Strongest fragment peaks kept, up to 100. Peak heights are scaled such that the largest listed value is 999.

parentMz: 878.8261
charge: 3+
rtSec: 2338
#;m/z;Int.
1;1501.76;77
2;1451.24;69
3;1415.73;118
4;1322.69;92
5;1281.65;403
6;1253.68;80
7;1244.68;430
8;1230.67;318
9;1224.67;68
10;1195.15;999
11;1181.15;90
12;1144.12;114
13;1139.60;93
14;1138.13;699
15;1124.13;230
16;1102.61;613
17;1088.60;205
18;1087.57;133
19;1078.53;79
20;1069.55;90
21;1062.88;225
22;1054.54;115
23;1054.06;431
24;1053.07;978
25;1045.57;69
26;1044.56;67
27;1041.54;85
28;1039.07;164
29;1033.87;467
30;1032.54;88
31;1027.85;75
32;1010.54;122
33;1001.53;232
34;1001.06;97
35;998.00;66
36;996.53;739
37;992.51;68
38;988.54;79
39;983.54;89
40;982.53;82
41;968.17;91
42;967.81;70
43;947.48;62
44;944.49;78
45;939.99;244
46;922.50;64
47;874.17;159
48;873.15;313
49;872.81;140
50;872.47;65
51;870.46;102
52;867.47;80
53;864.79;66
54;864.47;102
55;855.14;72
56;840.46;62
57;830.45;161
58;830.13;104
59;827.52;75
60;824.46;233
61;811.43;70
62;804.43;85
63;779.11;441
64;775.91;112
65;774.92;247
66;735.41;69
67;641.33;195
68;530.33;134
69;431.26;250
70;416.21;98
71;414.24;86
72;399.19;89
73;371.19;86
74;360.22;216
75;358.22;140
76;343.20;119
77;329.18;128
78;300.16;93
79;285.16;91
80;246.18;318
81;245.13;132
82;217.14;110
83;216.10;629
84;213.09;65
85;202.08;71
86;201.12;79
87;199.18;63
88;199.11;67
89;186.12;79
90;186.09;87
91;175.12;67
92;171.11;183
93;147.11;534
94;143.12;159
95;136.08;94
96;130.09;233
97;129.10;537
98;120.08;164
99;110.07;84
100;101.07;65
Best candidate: AVEAPLRQLAC[+71.0371]NAGREGALIVANVK 30%
Peak assignments: 101.07: immonium Q, 129.10: y1-H2O, 130.09: y1-NH3, 143.12: a2, 147.11: y1, 171.11: b2, 186.09: internal-NA, 246.18: y2, 285.16: internal-VAN, 300.16: b3, 343.20: y3-NH3, 360.22: y3, 371.19: b4, 414.24: y4-NH3, 431.26: y4, 530.33: y5, 779.11: y22³⁺, 811.43: b15²⁺, 855.14: y24³⁺, 873.15: precursor-NH3³⁺, 939.99: b18²⁺, 996.53: b19²⁺, 1044.56: b20-NH3²⁺, 1053.07: b20²⁺, 1102.61: b21²⁺, 1124.13: y21-NH3²⁺, 1138.13: b22²⁺, 1195.15: b23²⁺, 1244.68: b24²⁺

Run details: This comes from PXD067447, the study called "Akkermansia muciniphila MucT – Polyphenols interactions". Organism of origin: Akkermansia muciniphila ATCC BAA-835. The sample: strain: MucT (ATCC BAA-835); material: cells; medium: basal medium; treatment: vehicle control; time: 12 h. Proteins were subjected to digestion with trypsin. Mass spectrometer Orbitrap Exploris 480, fragmentation HCD.